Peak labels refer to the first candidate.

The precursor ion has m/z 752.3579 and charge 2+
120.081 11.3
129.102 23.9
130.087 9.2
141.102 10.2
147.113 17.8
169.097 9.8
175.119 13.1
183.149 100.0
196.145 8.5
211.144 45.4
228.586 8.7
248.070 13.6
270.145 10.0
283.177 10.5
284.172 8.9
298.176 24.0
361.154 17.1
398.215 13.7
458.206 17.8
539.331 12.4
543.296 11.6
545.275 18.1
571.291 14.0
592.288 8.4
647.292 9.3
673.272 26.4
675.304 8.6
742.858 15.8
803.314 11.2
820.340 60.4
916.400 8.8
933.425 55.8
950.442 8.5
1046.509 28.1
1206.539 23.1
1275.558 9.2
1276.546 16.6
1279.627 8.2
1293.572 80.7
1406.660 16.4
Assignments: 120.08 imm. F, 129.10 y1-H2O, 130.09 y1-NH3, 147.11 y1, 183.15 a2, 211.14 b2, 248.07 internal SC[Carbamidomethyl], 284.17 y2, 298.18 b3, 361.15 internal LSC[Carbamidomethyl], 398.22 y3, 458.21 b4, 543.30 a5, 571.29 b5, 647.29 y10++, 673.27 y5, 803.31 y6-NH3, 820.34 y6, 916.40 y7-NH3, 933.43 y7, 1046.51 y8, 1206.54 y9, 1275.56 y10-H2O, 1276.55 y10-NH3, 1293.57 y10, 1406.66 y11
Candidate: PLSC[Carbamidomethyl]LLFC[Carbamidomethyl]DNHK, secure
Mods: carbamidomethylation on C4 and carbamidomethylation on C8
Formula: C65H102N18O19S2
Monoisotopic mass: 1502.7010 Da
Precursor error: +0.2 ppm
Share of listed intensity explained: 82%
Cleavages seen: 10 of 11
Measured neutral mass: 1502.701 Da
Stretches of unproven order: C8-D9

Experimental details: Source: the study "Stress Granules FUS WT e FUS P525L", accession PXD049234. Sample: Homo sapiens. Experimental condition: material: stress granule immunoprecipitate; genotype: FUS wild type; treatment: anti-GFP pull-down (GFP-G3BP1); stress: sodium arsenite 0.5 mM. Protein cleavage by trypsin. Tandem mass spectra were obtained on Orbitrap Exploris 480 by means of HCD fragmentation.